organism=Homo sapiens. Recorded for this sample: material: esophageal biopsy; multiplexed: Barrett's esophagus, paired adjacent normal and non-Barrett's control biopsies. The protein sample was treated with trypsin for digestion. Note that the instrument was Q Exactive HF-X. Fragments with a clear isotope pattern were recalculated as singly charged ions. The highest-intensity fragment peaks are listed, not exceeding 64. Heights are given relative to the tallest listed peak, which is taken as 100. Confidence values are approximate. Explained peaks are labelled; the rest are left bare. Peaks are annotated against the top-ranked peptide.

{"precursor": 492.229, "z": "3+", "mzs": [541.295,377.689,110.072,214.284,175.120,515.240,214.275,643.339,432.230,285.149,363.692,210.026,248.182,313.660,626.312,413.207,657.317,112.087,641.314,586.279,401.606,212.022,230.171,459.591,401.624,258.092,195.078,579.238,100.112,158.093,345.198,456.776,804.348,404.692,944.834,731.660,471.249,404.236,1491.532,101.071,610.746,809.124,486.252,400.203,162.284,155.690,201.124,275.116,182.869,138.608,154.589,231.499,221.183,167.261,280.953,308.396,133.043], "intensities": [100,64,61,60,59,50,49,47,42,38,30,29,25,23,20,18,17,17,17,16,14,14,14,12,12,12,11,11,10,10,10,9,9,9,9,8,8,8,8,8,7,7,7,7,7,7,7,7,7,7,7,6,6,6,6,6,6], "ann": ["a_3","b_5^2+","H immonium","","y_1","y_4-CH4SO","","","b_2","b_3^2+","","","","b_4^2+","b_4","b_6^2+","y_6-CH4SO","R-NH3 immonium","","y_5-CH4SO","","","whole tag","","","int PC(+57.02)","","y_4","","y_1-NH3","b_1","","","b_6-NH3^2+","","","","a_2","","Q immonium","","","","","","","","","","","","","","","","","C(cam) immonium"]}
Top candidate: (+229.16)-DSHGQAAPC(+57.02)M(+15.99)R
Confidence: 99%
Lower-ranked matches: n/a
Calculated mass: 1473.6656 Da
Organism: Homo sapiens
Neutral mass: 1473.665 Da